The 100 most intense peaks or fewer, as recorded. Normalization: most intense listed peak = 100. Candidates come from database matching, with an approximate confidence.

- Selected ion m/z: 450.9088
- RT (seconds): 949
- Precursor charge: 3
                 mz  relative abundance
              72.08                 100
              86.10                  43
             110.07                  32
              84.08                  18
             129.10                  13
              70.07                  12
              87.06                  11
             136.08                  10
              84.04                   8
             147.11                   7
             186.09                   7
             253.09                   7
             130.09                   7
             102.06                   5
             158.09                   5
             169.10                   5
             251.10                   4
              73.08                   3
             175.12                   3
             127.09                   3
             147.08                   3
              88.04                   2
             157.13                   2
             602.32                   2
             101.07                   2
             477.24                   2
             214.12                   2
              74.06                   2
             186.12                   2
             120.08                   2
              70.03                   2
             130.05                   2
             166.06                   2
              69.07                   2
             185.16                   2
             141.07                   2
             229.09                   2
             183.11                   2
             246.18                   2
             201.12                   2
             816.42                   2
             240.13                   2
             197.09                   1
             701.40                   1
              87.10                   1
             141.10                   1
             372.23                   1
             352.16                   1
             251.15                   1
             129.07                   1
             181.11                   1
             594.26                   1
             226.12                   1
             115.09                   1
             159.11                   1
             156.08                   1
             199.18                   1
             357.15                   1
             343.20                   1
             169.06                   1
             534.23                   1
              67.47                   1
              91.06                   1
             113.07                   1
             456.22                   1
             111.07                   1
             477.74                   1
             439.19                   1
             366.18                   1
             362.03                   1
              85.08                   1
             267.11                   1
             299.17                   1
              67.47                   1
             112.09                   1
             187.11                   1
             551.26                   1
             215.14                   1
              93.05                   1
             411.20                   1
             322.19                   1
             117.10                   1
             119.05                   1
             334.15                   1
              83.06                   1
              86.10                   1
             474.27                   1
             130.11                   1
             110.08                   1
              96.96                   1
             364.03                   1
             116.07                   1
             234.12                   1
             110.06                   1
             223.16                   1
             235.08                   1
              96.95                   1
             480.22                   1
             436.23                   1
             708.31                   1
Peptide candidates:
  VNAIHDVGANNVK 0.99
Modified residues: none; Calculated mass: 1349.7052 Da; Intensity explained: 72%; Cleavages seen: 8 of 12; Order taken from the database: V1-N2, A3-I4, G8-A9
Assignments: 72.08 [immonium V], 73.08 [immonium V M+1], 74.06 [y1++], 84.08 [immonium K-NH3], 85.08 [immonium K-NH3 M+1], 86.10 [immonium L/I], 87.06 [immonium N], 87.10 [immonium L/I M+1], 88.04 [immonium D], 101.07 [int. GA-CO], 110.07 [immonium H], 111.07 [immonium H M+1], 129.07 [int. GA], 129.10 [y1-H2O], 130.09 [y1-NH3], 130.11 [y1-H2O M+1], 147.11 [y1], 158.09 [int. NA-CO], 186.09 [int. NA], 186.12 [a2], 197.09 [b2-NH3], 214.12 [b2], 223.16 [int. IH-CO], 229.09 [int. NN], 246.18 [y2], 251.15 [int. IH], 253.09 [int. HD], 299.17 [int. NAI], 322.19 [int. AIH], 343.20 [y3-NH3], 352.16 [int. HDV], 357.15 [int. GANN], 366.18 [int. IHD], 436.23 [int. NAIH], 474.27 [y4], 477.24 [y9++], 477.74 [y9++ M+1], 602.32 [y6], 701.40 [y7], 816.42 [y8]

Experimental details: The enzyme used for digestion was trypsin. Fragmentation: HCD.